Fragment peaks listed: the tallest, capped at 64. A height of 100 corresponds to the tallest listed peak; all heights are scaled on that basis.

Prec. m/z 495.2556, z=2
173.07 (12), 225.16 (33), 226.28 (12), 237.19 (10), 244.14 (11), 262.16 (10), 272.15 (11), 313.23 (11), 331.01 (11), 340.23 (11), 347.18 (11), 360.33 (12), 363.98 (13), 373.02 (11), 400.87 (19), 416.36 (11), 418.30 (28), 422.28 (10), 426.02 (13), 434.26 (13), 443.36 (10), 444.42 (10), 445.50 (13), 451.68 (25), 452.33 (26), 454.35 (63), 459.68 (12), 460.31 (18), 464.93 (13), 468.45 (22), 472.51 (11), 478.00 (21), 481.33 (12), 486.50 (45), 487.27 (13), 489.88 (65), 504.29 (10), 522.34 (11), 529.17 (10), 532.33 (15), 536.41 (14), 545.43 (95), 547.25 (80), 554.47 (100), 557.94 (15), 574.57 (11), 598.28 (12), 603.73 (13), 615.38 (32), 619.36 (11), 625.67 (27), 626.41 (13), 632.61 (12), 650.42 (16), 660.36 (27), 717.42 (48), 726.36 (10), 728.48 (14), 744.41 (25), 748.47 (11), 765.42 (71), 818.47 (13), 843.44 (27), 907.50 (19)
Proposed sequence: SHDKFLDK
Confidence: confident, 99%
Also possible: none
Mods: none
Molecular formula: C44H68N12O14
Precursor error: -1.2 ppm
Intensity explained: 22%
Neutral mass: 988.497 Da
Peak annotations:
* 765.42 = y6
* 486.50 = p-H2O++
* 225.16 = b2
* 615.38 = b5
* 843.44 = b7
* 650.42 = y5
* 728.48 = b6
* 598.28 = b5-NH3
* 748.47 = y6-NH3
* 522.34 = y4
* 244.14 = y2-H2O
* 340.23 = b3
* 262.16 = y2
* 504.29 = y4-H2O

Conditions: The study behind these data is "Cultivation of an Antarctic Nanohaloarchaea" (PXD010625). The sample: run type: fraction series; organism: Candidatus Nanohaloarchaeum antarcticus with Halorubrum lacusprofundi (enrichment co-culture); material: cells (whole cell protein extract); extract: SDS-PAGE gel slice, in-gel trypsin digest; fraction: gel slice 52-95 kDa. Peptides were generated by digestion with trypsin. Spectra were acquired on Orbitrap Fusion Lumos. Fragments were measured at unit resolution, so match them within 0.5 m/z.